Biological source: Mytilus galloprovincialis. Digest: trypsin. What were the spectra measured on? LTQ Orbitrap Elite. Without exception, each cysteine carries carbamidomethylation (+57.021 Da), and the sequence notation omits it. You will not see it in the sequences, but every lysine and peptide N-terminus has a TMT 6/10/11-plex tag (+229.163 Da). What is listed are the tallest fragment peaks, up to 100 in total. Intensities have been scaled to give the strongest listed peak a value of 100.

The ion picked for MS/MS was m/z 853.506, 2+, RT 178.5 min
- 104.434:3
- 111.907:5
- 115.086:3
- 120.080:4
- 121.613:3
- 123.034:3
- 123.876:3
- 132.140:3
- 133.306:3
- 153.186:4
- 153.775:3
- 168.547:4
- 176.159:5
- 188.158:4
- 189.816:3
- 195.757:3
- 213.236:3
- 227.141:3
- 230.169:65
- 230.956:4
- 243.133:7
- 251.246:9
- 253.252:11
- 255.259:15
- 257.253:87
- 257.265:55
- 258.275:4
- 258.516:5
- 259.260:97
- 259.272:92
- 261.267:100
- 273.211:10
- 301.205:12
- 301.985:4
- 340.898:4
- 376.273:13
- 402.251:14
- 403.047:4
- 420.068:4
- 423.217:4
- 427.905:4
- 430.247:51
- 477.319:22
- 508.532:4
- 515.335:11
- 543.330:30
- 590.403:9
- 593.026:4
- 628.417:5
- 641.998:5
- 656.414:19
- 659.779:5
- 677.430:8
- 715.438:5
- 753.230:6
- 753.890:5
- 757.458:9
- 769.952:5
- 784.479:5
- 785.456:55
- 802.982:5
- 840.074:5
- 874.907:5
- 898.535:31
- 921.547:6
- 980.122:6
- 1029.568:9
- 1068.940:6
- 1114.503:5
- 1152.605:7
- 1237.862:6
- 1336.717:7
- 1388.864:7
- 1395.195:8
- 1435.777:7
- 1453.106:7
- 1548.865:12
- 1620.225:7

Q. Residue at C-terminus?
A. The residue is lysine (K).

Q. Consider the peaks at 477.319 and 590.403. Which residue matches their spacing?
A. A gap of 113.084 fits leucine or isoleucine (L/I), residue mass 113.084.

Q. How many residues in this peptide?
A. Residue count: 11.

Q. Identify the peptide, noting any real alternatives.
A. AELLELMSITK
Match probability: 0.99
Could also be: none close

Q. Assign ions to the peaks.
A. {"376.273": "y1", "477.319": "y2", "590.403": "y3", "677.430": "y4", "921.547": "y6", "301.205": "b1", "430.247": "b2", "543.330": "b3", "656.414": "b4", "785.456": "b5", "898.535": "b6", "1029.568": "b7", "273.211": "a1", "402.251": "a2", "515.335": "a3", "628.417": "a4", "757.458": "a5", "230.169": "cleaved tag"}

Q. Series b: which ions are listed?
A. b1, b2, b3, b4, b5, b6 and b7.

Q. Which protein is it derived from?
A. Arachidonate 5-lipoxygenase (MGAL_10B013732, A0A8B6G4S8), residues 658 to 668.

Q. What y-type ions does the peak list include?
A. y1, y2, y3, y4 and y6.